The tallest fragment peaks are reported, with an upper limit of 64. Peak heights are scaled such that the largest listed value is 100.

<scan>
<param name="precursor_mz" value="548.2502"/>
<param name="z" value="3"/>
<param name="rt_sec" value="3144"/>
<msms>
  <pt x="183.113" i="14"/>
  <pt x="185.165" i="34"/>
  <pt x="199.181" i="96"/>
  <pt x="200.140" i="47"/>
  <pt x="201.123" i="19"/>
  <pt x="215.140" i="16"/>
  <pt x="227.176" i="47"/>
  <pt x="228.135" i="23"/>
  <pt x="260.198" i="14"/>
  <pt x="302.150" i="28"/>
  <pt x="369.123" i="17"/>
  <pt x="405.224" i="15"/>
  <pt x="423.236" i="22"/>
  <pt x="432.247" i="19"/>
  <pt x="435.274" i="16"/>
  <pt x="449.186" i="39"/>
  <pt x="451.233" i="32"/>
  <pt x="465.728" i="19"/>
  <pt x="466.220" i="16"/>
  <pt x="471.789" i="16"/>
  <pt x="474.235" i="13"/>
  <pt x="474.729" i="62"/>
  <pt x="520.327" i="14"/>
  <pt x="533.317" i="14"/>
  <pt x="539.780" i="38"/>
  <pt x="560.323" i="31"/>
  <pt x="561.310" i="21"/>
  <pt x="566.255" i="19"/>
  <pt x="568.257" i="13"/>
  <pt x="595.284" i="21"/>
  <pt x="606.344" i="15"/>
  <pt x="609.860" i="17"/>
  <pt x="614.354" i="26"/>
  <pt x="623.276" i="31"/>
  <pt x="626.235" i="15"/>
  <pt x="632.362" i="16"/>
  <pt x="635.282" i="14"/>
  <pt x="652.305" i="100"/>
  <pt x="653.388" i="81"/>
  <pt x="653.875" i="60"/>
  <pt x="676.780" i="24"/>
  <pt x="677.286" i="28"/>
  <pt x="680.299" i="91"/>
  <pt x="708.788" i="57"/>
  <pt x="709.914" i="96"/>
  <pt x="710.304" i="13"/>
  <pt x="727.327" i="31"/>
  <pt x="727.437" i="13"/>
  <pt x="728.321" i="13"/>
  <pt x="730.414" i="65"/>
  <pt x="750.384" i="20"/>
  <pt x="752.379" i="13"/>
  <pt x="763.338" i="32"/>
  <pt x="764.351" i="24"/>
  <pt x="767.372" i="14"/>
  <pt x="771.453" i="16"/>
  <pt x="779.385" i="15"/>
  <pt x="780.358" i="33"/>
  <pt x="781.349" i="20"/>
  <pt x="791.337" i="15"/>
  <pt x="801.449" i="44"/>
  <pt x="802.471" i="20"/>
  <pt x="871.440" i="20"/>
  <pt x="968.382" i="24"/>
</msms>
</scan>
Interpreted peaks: y(3) 451.23 | y(4) 566.26 | y(5) 623.28 | y(6) 680.30 | y(8) 968.38 | y(12)++ 708.79 | b(2) 227.18 | y(7)-NH3 791.34 | a(2) 199.18 | int(PGF) 302.15 | int(PGFM(ox)) 449.19
Matches:
  IIPGFM(ox)C(cam)QGGDFT(fo)R, 25%
  IIP(ox)GFMC(cam)QGGDFT(fo)R, 5%
  anything else, 70%
Positional isomers that this scan does not fully resolve.
Measured neutral mass: 1641.729 Da

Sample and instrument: Source organism: Homo sapiens. The digestion used trypsin. Measured on Q Exactive (HCD).